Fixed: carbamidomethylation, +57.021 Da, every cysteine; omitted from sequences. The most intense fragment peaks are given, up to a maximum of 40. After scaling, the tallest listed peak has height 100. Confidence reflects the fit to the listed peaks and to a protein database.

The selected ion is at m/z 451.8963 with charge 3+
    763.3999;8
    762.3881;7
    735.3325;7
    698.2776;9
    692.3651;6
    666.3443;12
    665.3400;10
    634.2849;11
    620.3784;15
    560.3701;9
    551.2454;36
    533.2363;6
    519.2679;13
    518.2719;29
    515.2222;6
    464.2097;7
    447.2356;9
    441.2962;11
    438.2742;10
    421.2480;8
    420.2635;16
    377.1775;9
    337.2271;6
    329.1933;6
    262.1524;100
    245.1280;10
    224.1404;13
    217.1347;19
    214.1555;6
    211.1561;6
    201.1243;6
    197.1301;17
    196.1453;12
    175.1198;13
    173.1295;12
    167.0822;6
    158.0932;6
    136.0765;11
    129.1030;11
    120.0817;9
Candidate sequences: {"QLITVTM[+15.9949]SSDSR": "99%"}
Modifications: oxidation on M7; Elemental formula: C54H96N16O22S; Calculated mass: 1352.6606 Da; Mass error: +4.8 ppm; Explained intensity: 51%; Cleavages seen: 6 of 11; Organism: Homo sapiens; Observed mass: 1352.667 Da
Peak assignments:
* 158.0932 = y1-NH3
* 173.1295 = int TV-CO
* 175.1198 = y1
* 201.1243 = int TV
* 214.1555 = a2
* 224.1404 = b2-H2O
* 245.1280 = y2-NH3
* 262.1524 = y2
* 337.2271 = b3-H2O
* 377.1775 = y3
* 438.2742 = b4-H2O
* 464.2097 = y4
* 533.2363 = y5-H2O
* 551.2454 = y5
* 634.2849 = y6-CH4SO
* 698.2776 = y6
* 735.3325 = y7-CH4SO

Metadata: In terms of species, the sample is from Homo sapiens. Peptides were generated by digestion with trypsin. Fragmented using HCD.